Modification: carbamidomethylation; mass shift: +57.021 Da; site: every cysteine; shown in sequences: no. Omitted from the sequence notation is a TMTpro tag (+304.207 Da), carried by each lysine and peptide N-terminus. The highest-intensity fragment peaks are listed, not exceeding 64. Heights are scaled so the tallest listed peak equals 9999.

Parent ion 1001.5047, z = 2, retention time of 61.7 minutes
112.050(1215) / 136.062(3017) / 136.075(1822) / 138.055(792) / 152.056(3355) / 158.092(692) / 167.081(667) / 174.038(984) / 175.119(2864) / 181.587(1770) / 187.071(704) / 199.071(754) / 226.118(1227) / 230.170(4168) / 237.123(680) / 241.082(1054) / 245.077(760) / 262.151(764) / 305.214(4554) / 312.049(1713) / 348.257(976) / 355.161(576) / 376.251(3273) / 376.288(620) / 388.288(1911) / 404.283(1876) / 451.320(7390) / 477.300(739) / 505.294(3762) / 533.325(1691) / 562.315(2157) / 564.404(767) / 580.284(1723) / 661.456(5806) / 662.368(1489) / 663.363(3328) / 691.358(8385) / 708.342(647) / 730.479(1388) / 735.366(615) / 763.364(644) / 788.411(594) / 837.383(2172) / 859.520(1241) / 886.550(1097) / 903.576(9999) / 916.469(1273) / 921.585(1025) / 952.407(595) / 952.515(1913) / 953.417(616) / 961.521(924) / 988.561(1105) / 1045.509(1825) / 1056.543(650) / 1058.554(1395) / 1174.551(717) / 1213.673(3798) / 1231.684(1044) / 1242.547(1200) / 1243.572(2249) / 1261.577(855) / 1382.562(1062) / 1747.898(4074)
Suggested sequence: AEGEPQEES(ph)PLK 99%
PTMs: phosphorylation on S9
Elemental formula: C71[13C]14H139N16[15N]4O32P
Monoisotopic mass: 2000.9953 Da
Error: -0.2 ppm
Share of listed intensity explained: 46%
Backbone bonds with an ion: 11 of 11
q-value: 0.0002
Species: Mus musculus
Neutral mass: 2000.995 Da
Labelled peaks:
* 691.358 = b4
* 451.320 = y1
* 661.456 = y3
* 305.214 = cleaved tag
* 1213.673 = y8-H3PO4
* 505.294 = b2
* 663.363 = a4
* 376.251 = b1
* 1243.572 = b9-H3PO4
* 562.315 = b3
* 952.515 = p-H3PO4^2
* 1045.509 = b7
* 730.479 = y4-H3PO4
* 916.469 = b6
* 859.520 = y5-H3PO4
* 988.561 = y6-H3PO4
* 348.257 = a1
* 564.404 = y2
* 477.300 = a2
* 1174.551 = b8
* 788.411 = b5
* 355.161 = internal EPQ

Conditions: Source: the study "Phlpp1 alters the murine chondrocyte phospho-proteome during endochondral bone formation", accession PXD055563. This one is from Mus musculus. Sample details: material: chondrocytes; extract: phosphopeptide enriched (Fe-NTA); fraction: 06. Protein cleavage by trypsin. Data were collected on Orbitrap Fusion Lumos.